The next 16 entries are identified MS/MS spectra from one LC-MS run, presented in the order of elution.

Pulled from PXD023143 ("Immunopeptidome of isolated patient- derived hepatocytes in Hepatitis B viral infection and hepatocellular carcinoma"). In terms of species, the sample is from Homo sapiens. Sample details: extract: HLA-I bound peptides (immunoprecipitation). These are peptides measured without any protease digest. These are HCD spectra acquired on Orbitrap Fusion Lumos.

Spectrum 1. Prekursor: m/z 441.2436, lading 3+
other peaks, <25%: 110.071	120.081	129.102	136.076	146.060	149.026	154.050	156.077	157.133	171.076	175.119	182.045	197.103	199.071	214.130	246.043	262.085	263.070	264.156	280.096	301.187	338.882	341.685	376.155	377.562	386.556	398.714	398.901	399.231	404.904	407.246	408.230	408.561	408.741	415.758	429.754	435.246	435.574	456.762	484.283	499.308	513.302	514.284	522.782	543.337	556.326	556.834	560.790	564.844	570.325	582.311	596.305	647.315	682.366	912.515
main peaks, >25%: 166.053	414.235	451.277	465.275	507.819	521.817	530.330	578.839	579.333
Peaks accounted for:
mz,ion
166.05,y1 +M[Oxidation]
280.10,y2 +N
214.13,b2 +GR
429.75,b8++
465.28,b9++ +A
521.82,b10++ +I
578.84,b11++ +N
262.09,y2-H2O
263.07,y2-NH3
376.16,y3-NH3
197.10,b2-NH3
912.52,b9-NH3
456.76,b9-NH3++
513.30,b10-NH3++
570.33,b11-NH3++
120.08,immonium F
First choice: GRFGRKGVAINM[Oxidation]
Reliability: 0.90
PTMs: oxidation on M12 | Formula: C56H96N20O15S | Monoisotopic mass: 1320.7085 Da | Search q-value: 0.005

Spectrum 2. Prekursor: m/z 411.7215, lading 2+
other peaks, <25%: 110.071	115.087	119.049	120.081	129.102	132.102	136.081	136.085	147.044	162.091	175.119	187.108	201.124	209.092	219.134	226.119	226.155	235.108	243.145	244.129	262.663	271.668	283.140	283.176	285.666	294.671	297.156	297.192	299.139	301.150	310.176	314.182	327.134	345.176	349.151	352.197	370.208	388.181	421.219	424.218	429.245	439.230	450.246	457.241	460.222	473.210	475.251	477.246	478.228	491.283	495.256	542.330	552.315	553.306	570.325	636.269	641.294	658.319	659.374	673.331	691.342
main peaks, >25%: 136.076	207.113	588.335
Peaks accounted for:
mz,ion
132.10,y1 +L
219.13,y2 +S
491.28,y5 +KGS
588.34,y6 +P
294.67,y6++
659.37,y7 +A
235.11,b2 +YA
691.34,b7
201.12,y2-H2O
345.18,y4-H2O
570.33,y6-H2O
285.67,y6-H2O++
673.33,b7-H2O
207.11,a2
226.16,int. PK
283.18,int. PKG
297.19,int. APK
370.21,int. PKGS
457.24,int. PKGSS
136.08,immonium Y
First choice: YAPKGSSL
Reliability: 0.98
PTMs: none | Formula: C37H59N9O12 | Monoisotopic mass: 821.4283 Da | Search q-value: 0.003

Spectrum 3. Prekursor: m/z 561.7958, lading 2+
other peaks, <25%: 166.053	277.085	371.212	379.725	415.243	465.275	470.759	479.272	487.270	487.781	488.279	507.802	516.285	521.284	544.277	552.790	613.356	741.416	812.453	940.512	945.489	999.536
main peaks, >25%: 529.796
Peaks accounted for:
mz,ion
166.05,y1 +M[Oxidation]
379.73,b6++
415.24,b7++ +A
479.27,b8++ +Q
277.09,y2-NH3
613.36,b5-NH3
741.42,b6-NH3
371.21,b6-NH3++
812.45,b7-NH3
940.51,b8-NH3
470.76,b8-NH3++
529.80,precursor-CH4SO++
552.79,precursor-H2O++
First choice: RRFGIQAQM[Oxidation]
Reliability: 0.90
PTMs: oxidation on M9 | Formula: C47H79N17O13S | Monoisotopic mass: 1121.5764 Da | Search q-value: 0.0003

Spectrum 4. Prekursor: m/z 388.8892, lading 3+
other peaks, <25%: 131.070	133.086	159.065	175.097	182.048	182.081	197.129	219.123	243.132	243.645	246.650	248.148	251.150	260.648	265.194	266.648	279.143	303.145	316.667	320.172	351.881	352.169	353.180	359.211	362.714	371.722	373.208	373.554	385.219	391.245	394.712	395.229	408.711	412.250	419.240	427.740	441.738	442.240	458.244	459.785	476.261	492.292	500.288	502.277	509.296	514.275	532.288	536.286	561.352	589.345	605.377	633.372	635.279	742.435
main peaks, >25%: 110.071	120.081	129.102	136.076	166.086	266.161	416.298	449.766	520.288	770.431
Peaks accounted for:
mz,ion
166.09,y1 +F
395.23,y3 +KT
532.29,y4 +H
266.65,y4++
320.17,b2 +YR
419.24,b3 +V
520.29,b4 +T
260.65,b4++
633.37,b5 +I
770.43,b6 +H
449.77,b7++ +K
500.29,b8++ +T
514.28,y4-H2O
492.29,y8-H2O++
303.15,b2-NH3
502.28,b4-H2O
391.25,a3
605.38,a5
742.44,a6
251.15,int. IH
266.16,int. HK
110.07,immonium H
120.08,immonium F
136.08,immonium Y
First choice: YRVTIHKTF
Reliability: 0.99
PTMs: none | Formula: C55H85N15O13 | Monoisotopic mass: 1163.6451 Da | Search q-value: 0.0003

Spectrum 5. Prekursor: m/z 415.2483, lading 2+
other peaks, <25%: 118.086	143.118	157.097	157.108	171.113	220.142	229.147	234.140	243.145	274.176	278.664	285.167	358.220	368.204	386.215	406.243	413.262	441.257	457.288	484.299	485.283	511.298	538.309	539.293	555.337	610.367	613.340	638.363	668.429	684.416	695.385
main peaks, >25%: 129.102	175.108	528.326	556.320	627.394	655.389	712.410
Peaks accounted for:
mz,ion
118.09,y1 +V
175.11,y2 +G
274.18,y3 +V
285.17,b2 +RQ
386.22,b3 +T
485.28,b4 +V
243.15,b4++
556.32,b5 +A
278.66,b5++
655.39,b6 +V
712.41,b7 +G
157.10,y2-H2O
368.20,b3-H2O
234.14,b4-H2O++
538.31,b5-H2O
539.29,b5-NH3
638.36,b6-NH3
695.39,b7-NH3
358.22,a3
457.29,a4
528.33,a5
627.39,a6
684.42,a7
406.24,precursor-H2O++
143.12,int. VA-CO
171.11,int. VA
First choice: RQTVAVGV
Reliability: 0.99
PTMs: none | Formula: C35H64N12O11 | Monoisotopic mass: 828.4818 Da | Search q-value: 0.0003

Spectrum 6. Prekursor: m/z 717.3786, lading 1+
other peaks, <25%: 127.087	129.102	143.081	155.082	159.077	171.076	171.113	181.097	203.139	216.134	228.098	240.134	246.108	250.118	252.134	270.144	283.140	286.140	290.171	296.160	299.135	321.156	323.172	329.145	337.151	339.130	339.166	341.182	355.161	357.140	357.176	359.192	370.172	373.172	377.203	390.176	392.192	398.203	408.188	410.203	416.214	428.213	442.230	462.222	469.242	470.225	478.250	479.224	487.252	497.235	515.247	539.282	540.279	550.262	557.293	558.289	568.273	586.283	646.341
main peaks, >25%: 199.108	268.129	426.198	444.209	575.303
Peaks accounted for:
mz,ion
203.14,y2 +AL
290.17,y3 +S
377.20,y4 +S
478.25,y5 +T
575.30,y6 +P
646.34,y7 +A
143.08,b2 +AA
240.13,b3 +P
341.18,b4 +T
428.21,b5 +S
515.25,b6 +S
586.28,b7 +A
359.19,y4-H2O
557.29,y6-H2O
323.17,b4-H2O
410.20,b5-H2O
497.24,b6-H2O
568.27,b7-H2O
487.25,a6
558.29,a7
228.10,int. SSA-H2O
246.11,int. SSA
252.13,int. APT-H2O
268.13,int. PTS-H2O
270.14,int. APT
286.14,int. PTS
357.18,int. APTS
373.17,int. PTSS
444.21,int. PTSSA
First choice: AAPTSSAL
Reliability: 0.99
PTMs: none | Formula: C30H52N8O12 | Monoisotopic mass: 716.3705 Da | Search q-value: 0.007

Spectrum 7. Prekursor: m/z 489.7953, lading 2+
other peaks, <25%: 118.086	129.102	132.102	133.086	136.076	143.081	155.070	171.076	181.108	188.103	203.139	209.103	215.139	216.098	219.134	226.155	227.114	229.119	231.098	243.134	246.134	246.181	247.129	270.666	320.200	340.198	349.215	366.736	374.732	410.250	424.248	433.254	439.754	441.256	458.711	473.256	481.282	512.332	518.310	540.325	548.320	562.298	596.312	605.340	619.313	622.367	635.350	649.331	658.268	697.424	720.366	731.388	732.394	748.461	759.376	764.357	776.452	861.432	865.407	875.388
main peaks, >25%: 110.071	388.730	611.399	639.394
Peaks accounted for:
mz,ion
132.10,y1 +I
203.14,y2 +A
340.20,y3 +H
441.26,b4
540.33,b5 +V
270.67,b5++
639.39,b6 +V
320.20,b6++
776.45,b7 +H
388.73,b7++
424.25,b8++ +A
635.35,y6-NH3
622.37,b6-NH3
512.33,a5
611.40,a6
748.46,a7
481.28,precursor-NH3++
181.11,int. HA-CO
209.10,int. HA
110.07,immonium H
First choice: RLGNVVHAI
Reliability: 0.99
PTMs: none | Formula: C43H75N15O11 | Monoisotopic mass: 977.5770 Da | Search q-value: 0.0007

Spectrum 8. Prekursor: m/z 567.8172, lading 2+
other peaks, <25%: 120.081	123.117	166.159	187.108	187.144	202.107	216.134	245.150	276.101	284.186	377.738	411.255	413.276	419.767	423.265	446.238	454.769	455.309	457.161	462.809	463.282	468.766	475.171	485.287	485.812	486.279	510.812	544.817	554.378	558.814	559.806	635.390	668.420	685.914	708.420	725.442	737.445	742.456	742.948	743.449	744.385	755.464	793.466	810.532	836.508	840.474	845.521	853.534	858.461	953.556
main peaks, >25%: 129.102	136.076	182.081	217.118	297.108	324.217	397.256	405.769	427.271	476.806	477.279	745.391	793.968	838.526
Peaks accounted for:
mz,ion
182.08,y1 +Y
297.11,y2 +D
455.31,b4
554.38,b5 +V
668.42,b6 +N
725.44,b7 +G
838.53,b8 +I
419.77,b8++
953.56,b9 +D
477.28,b9++
708.42,b7-NH3
411.26,b8-NH3++
468.77,b9-NH3++
810.53,a8
558.81,precursor-H2O++
136.08,immonium Y
First choice: GRIKVNGIDY
Reliability: 0.99
PTMs: none | Formula: C50H83N15O15 | Monoisotopic mass: 1133.6193 Da | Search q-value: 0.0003

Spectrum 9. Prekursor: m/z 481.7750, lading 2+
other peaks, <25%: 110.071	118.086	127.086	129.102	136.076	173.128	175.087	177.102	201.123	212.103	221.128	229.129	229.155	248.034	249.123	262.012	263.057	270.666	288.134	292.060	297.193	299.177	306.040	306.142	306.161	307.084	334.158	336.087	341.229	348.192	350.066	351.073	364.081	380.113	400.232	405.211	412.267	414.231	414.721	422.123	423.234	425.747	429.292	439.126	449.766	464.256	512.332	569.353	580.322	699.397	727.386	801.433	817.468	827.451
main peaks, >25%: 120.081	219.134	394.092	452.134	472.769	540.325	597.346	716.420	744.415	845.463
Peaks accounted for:
mz,ion
118.09,y1 +V
219.13,y2 +T
341.23,b3 +RIA
412.27,b4 +A
540.33,b5 +Q
270.67,b5++
597.35,b6 +G
299.18,b6++
744.42,b7 +F
845.46,b8 +T
423.23,b8++
201.12,y2-H2O
348.19,y3-H2O
405.21,y4-H2O
580.32,b6-NH3
727.39,b7-NH3
827.45,b8-H2O
414.23,b8-H2O++
414.72,b8-NH3++
512.33,a5
569.35,a6
716.42,a7
817.47,a8
472.77,precursor-H2O++
221.13,int. FT-CO
249.12,int. FT
288.13,int. GFT-H2O
306.14,int. GFT
120.08,immonium F
First choice: RIAAQGFTV
Reliability: 0.99
PTMs: none | Formula: C43H71N13O12 | Monoisotopic mass: 961.5345 Da | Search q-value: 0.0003

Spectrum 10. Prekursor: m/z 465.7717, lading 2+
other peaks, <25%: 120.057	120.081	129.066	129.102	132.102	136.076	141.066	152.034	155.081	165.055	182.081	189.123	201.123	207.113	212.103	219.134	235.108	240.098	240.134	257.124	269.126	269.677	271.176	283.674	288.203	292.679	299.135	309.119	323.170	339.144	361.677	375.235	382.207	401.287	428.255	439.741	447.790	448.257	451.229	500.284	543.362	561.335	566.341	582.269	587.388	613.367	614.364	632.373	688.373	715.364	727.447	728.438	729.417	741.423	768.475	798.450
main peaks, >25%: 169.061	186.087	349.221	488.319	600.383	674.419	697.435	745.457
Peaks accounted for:
mz,ion
132.10,y1 +L
288.20,y2 +R
401.29,y3 +L
488.32,y4 +S
587.39,y5 +V
674.42,y6 +S
745.46,y7 +A
186.09,b2 +GQ
257.12,b3 +A
271.18,y2-NH3
727.45,y7-H2O
428.26,y8-H2O++
169.06,b2-NH3
240.10,b3-NH3
201.12,int. SL
First choice: GQASVSLRL
Reliability: 0.99
PTMs: none | Formula: C39H71N13O13 | Monoisotopic mass: 929.5294 Da | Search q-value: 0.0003

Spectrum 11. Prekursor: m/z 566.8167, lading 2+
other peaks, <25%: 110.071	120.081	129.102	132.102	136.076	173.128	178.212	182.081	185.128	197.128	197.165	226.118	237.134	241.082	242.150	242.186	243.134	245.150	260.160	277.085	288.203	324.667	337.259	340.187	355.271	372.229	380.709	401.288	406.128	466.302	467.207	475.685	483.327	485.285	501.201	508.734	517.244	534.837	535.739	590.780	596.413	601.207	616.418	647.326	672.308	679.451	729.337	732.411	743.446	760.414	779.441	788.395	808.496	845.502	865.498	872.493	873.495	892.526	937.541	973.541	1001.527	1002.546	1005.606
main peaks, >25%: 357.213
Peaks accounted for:
mz,ion
132.10,y1 +I
242.19,b2 +KL
355.27,b3 +I
483.33,b4 +Q
596.41,b5 +L
743.45,b6 +M[Oxidation]
372.23,b6++
872.49,b7 +E
1001.53,b8 +E
243.13,y2-H2O
337.26,b3-H2O
466.30,b4-NH3
679.45,b6-CH4SO
808.50,b7-CH4SO
937.54,b8-CH4SO
973.54,a8
First choice: KLIQLM[Oxidation]EEI
Reliability: 0.99
PTMs: oxidation on M6 | Formula: C50H89N11O16S | Monoisotopic mass: 1131.6209 Da | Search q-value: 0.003

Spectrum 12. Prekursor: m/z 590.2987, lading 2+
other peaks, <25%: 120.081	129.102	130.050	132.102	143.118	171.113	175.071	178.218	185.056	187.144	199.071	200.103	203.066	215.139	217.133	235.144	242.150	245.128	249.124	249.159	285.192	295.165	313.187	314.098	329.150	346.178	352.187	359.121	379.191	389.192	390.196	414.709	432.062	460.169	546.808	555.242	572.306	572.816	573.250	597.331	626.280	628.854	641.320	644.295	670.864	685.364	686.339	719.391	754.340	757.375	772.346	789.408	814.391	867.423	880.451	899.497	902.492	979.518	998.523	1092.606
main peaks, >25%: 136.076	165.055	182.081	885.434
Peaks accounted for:
mz,ion
182.08,y1 +Y
295.17,y2 +L
352.19,y3 +G
215.14,b2 +LT
573.25,b5 +DDQ
686.34,b6 +I
757.38,b7 +A
885.43,b9 +AG
998.52,b10 +L
555.24,b5-H2O
867.42,b9-H2O
187.14,a2
200.10,int. AAG
242.15,int. AGL
313.19,int. QIA
359.12,int. DDQ
460.17,int. TDDQ
136.08,immonium Y
First choice: LTDDQIAAGLY
Reliability: 0.99
PTMs: none | Formula: C52H82N12O19 | Monoisotopic mass: 1178.5819 Da | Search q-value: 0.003

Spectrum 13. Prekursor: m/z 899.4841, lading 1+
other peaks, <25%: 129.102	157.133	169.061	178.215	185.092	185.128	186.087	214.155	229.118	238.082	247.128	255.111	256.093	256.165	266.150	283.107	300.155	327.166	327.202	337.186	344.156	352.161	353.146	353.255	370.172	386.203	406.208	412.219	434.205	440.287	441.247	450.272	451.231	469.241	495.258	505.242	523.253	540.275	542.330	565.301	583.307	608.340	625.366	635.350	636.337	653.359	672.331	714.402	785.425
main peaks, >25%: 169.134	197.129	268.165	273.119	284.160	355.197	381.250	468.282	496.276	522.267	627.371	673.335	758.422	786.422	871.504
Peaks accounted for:
mz,ion
247.13,y2 +DI
627.37,y6
714.40,y7 +S
186.09,b2 +GQ
273.12,b3 +S
370.17,b4 +P
469.24,b5 +V
540.28,b6 +A
653.36,b7 +L
229.12,y2-H2O
352.16,b4-H2O
353.15,b4-NH3
451.23,b5-H2O
522.27,b6-H2O
523.25,b6-NH3
635.35,b7-H2O
636.34,b7-NH3
441.25,a5
625.37,a7
266.15,int. SPV-H2O
268.17,int. PVA
284.16,int. SPV
300.16,int. ALD
355.20,int. SPVA
381.25,int. PVAL
412.22,int. QSPV
496.28,int. PVALD
First choice: GQSPVALDI
Reliability: 0.99
PTMs: none | Formula: C39H66N10O14 | Monoisotopic mass: 898.4760 Da | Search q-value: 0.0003

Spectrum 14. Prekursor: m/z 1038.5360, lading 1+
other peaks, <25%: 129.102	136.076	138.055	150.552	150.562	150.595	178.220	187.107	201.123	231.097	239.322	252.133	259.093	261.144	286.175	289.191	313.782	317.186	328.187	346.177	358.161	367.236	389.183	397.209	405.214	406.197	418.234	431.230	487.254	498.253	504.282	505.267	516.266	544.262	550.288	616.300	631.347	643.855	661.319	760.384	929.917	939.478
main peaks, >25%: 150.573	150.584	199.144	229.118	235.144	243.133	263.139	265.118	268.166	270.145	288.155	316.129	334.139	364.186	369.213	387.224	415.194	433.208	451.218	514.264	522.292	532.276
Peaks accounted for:
mz,ion
261.14,y2 +EL
263.14,b2 +VY
364.19,b3 +T
451.22,b4 +S
550.29,b5 +V
243.13,y2-H2O
433.21,b4-H2O
532.28,b5-H2O
631.35,b6-H2O
760.38,b7-H2O
235.14,a2
522.29,a5
268.17,int. SVV-H2O
270.15,int. TSV-H2O
286.18,int. SVV
288.16,int. TSV
328.19,int. VVE
358.16,int. VEE
387.22,int. TSVV
136.08,immonium Y
First choice: VYTSVVEEL
Reliability: 0.99
PTMs: none | Formula: C47H75N9O17 | Monoisotopic mass: 1037.5281 Da | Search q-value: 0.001

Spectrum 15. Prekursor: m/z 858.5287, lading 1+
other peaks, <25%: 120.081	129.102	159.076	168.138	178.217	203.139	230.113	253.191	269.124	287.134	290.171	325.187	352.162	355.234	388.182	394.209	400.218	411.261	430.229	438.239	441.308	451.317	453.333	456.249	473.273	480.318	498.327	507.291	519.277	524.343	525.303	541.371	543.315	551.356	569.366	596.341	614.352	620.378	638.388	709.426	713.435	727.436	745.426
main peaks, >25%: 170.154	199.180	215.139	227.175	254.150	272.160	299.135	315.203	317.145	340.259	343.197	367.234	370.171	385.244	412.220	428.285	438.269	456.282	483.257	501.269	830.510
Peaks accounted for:
mz,ion
203.14,y2 +AL
290.17,y3 +S
519.28,y6 +TGA
227.18,b2 +II
340.26,b3 +L
441.31,b4 +T
498.33,b5 +G
569.37,b6 +A
727.44,b8 +SA
272.16,y3-H2O
343.20,y4-H2O
400.22,y5-H2O
501.27,y6-H2O
614.35,y7-H2O
480.32,b5-H2O
551.36,b6-H2O
638.39,b7-H2O
709.43,b8-H2O
199.18,a2
541.37,a6
230.11,int. TGA
287.13,int. GASA
317.15,int. TGAS
385.24,int. ILTG
First choice: IILTGASAL
Reliability: 0.99
PTMs: none | Formula: C39H71N9O12 | Monoisotopic mass: 857.5222 Da | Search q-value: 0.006

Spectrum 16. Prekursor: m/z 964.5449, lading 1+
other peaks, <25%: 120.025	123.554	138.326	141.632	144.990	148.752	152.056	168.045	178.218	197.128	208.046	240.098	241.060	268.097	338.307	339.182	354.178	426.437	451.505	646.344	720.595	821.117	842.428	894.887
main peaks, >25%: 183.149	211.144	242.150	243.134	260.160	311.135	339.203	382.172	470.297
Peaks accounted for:
mz,ion
260.16,y2 +QI
470.30,y4 +PI
240.10,b2 +[Gln->pyro-Glu]-QQ
311.14,b3 +A
382.17,b4 +A
242.15,y2-H2O
354.18,a4
183.15,int. IP-CO
211.14,int. IP
339.20,int. PIQ
First choice: [Gln->pyro-Glu]-QQAAIPIQI
Reliability: 0.99
PTMs: cyclisation to pyroglutamate on the N-terminus | Formula: C44H73N11O13 | Monoisotopic mass: 963.5389 Da | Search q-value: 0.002